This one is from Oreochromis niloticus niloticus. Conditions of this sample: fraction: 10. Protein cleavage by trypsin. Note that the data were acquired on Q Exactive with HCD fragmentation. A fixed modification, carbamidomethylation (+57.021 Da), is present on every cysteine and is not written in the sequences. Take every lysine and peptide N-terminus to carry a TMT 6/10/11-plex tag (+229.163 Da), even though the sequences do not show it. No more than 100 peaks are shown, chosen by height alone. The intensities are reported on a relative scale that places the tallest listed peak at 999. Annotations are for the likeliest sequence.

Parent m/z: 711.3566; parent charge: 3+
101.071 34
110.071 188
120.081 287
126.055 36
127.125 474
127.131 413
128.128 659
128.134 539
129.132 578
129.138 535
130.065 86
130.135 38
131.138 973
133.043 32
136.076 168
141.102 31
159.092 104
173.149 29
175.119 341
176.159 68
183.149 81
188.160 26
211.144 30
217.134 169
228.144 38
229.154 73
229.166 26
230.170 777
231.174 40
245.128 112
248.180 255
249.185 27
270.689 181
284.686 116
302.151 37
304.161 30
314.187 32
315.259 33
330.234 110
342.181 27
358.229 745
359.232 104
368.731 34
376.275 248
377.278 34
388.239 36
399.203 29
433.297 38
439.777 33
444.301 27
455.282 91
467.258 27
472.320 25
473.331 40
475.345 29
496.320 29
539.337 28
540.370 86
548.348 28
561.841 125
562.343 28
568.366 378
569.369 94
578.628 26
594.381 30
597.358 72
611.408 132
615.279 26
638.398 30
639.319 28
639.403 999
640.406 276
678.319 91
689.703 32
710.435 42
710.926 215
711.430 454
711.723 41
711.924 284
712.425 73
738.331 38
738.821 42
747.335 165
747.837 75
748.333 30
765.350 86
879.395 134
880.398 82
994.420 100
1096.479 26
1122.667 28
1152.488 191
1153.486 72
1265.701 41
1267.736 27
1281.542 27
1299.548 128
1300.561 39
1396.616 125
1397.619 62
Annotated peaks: Q immonium 101.071, F immonium 120.081, reporter 127.125, reporter 127.131, reporter 128.128, reporter 128.134, reporter 129.132, reporter 129.138, reporter 130.135, reporter 131.138, W immonium 159.092, y1 175.119, int(PL-CO) 183.149, int(PL) 211.144, int(PF-CO) 217.134, tag ion 230.170, tag ion isotope 231.174, int(PF) 245.128, int(PFG) 302.151, y2 304.161, a1 330.234, int(PPF) 342.181, b1 358.229, b1 isotope 359.232, int(PPFG) 399.203, b2 455.282, a3 540.370, b3 568.366, b3 isotope 569.369, a4 611.408, int(PPFGTD) 615.279, b4 639.403, b4 isotope 640.406, y5 678.319, y13-H2O 2+ 738.331, y13-NH3 2+ 738.821, y13 2+ 747.335, y13 2+ isotope 747.837, y13 2+ 2nd isotope 748.333, y6 765.350, y7 879.395, y7 isotope 880.398, y8 994.420, y10 1152.488, y10 isotope 1153.486, y11-H2O 1281.542, y11 1299.548, y11 isotope 1300.561, y12 1396.616, y12 isotope 1397.619
Proposed peptides:
1. QPLAPPFGTDNSTSWER [near certain, 99%]
Error: -2.7 ppm | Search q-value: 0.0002 | Source protein: Si:dkey-276j7.1 (lg23h7orf57, A0A669ERM9) | Location: 184-200 | Organism: Oreochromis niloticus | Precursor neutral mass: 2131.048 Da